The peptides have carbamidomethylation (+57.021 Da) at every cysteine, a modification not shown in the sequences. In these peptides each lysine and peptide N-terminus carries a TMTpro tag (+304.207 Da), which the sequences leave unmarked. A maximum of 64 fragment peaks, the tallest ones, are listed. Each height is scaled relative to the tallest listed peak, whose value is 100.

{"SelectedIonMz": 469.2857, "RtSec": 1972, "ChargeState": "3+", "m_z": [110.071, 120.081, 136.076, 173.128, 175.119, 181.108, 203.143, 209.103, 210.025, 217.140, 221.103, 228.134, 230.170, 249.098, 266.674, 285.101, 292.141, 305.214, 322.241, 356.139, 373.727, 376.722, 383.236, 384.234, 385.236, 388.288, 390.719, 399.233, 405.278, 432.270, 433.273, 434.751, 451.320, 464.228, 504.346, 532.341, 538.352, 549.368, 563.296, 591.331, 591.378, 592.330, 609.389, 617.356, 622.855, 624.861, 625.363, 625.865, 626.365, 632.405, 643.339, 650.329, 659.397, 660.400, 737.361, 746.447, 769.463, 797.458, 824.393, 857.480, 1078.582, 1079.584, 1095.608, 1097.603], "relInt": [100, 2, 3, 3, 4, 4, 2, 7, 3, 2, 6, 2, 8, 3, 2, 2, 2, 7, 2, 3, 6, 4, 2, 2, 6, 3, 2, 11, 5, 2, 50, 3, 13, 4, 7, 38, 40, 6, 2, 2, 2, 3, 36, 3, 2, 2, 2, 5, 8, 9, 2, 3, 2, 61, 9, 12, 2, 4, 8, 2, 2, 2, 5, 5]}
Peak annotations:
451.320: y1
538.352: y2
609.389: y3
746.447: y4
373.727: y4++
433.273: b1
532.341: b2
660.400: b3
797.458: b4
399.233: b4++
434.751: b5++
591.378: y3-H2O
857.480: y5-NH3
390.719: b4-NH3++
405.278: a1
504.346: a2
632.405: a3
769.463: a4
181.108: internal-HA-CO
209.103: internal-HA
228.134: internal-VQ
110.071: imm. H
305.214: tag ion
Sequence: QVQHASK
Est. probability: 99%
Cleavages seen: 6 of 6

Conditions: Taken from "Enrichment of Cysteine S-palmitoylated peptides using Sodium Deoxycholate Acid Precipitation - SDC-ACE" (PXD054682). Species in the dataset: Acyrthosiphon pisum and Mus musculus. The study introduces SDC-ACE, an enrichment method for S-palmitoylated peptides based on their co-precipitation with sodium deoxycholate under acidic conditions. It is applied to mouse brain, to six mouse tissues compared by TMTpro labelling, and to brains of diabetic db/db mice versus wild type. Conditions of this sample: material: tissue membrane protein fraction (pooled TMT mix of six tissues); tmt channels: kidney, heart, brain, liver, brown adipose tissue, white adipose tissue (2 replicates each), tissue mixture; extract: SDC-ACE enriched de-palmitoylated peptides; method: TMTpro labelling, high pH RP fractionation, Orbitrap Exploris 480, HCD; fraction: high pH fraction 04. Protease used: trypsin. These are HCD spectra.